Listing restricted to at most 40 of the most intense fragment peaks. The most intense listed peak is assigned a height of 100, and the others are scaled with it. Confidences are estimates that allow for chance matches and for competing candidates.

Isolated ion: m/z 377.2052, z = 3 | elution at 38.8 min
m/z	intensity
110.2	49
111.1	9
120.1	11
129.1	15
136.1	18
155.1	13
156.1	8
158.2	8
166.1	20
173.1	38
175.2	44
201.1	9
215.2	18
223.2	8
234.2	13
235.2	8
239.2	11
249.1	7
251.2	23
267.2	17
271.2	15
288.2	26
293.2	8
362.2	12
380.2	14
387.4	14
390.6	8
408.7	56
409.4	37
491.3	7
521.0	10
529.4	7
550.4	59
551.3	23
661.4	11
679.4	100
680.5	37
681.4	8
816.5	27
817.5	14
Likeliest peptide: AEIHEYVLR (prob. 99%)
Elemental formula: C51H80N14O15; Explained intensity: 66%; Order not shown by the fragments: A1-E2
Matched peaks: 679.4: y5+, 550.4: y4+, 408.7: y6++, 110.2: Imm-H, 175.2: y1+, 173.1: a2+, 680.5: y5+ isotope, 816.5: y6+, 288.2: y2+, 551.3: y4+ isotope, 136.1: Imm-Y, 271.2: y2-NH3+, 387.4: y3+, 817.5: y6+ isotope, 661.4: y5-H2O+, 521.0: y8-H2O++, 201.1: b2+, 158.2: y1-NH3+

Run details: enzyme=trypsin. Acquired on Orbitrap Fusion with HCD. The fragment scans are low resolution (about ±0.5 m/z).